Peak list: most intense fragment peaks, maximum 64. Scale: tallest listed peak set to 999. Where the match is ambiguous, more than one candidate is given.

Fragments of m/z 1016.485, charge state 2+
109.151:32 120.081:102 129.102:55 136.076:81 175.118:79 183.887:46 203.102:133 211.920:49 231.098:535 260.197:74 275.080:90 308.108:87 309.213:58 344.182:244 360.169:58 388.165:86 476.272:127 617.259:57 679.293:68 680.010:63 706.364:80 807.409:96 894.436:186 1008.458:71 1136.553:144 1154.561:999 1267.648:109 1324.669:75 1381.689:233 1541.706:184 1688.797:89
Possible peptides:
1. TEIFC[Carbamidomethyl]GGLPYSTTESELK - 99%
Molecular formula: C89H138N20O32S; Share of listed intensity explained: 88%; Cleavages seen: 12 of 17; Source protein: RNA recognition motif-containing protein (TGME49_291930, A0A125YWS3); Organism: Toxoplasma gondii
Fragment ions: y10 1154.561; b2 231.098; b3 344.182; y13 1381.689; y8 894.436; y14 1541.706; y10-H2O 1136.553; a2 203.102; y4 476.272; y11 1267.648; imm(F) 120.081; y7 807.409; internal C[Carbamidomethyl]GG 275.080; y15 1688.797; internal FC[Carbamidomethyl] 308.108; internal C[Carbamidomethyl]GGL 388.165; imm(Y) 136.076; y6 706.364; y12 1324.669; y2 260.197; internal PYSTTE 679.293; y1-H2O 129.102

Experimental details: The sample material stems from Toxoplasma gondii ME49. Proteins were subjected to digestion with trypsin. Mass spectrometer used: Orbitrap Eclipse.